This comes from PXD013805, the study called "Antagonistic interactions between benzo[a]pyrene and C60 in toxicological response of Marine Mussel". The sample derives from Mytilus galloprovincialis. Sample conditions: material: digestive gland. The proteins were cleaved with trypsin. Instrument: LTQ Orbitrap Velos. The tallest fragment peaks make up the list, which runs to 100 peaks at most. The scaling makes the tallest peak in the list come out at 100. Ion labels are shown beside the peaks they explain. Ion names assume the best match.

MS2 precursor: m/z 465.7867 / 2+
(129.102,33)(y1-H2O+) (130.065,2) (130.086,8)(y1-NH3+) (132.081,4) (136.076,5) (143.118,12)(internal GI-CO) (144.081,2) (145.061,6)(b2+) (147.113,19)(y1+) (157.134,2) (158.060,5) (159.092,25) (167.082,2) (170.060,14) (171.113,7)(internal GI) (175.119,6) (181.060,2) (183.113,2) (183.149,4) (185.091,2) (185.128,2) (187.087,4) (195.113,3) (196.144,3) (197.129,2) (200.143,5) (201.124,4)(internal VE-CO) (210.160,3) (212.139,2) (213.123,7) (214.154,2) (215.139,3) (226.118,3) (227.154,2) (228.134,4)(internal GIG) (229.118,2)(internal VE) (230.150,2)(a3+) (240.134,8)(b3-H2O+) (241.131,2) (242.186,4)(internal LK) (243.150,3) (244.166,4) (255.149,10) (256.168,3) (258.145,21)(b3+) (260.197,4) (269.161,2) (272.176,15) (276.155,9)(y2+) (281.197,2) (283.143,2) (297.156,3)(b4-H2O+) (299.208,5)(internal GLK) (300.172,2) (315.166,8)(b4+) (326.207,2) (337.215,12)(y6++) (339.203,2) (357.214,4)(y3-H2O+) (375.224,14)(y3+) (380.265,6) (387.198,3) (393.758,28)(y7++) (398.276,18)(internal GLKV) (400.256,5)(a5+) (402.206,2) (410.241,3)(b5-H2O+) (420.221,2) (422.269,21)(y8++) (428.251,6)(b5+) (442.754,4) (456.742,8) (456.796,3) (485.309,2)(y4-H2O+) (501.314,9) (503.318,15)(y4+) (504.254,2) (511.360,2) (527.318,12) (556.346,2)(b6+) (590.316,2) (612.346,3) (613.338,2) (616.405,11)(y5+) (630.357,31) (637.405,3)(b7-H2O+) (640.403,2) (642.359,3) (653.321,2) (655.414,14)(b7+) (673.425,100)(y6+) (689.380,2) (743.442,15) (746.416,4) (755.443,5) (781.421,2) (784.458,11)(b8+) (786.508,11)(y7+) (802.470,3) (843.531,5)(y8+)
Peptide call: SGIGLKVEK
Confidence: 0.99
Not ruled out: none in contention
Mass error: +4.6 ppm | Bond coverage: 8 of 8 | Residues the ladder does not order: none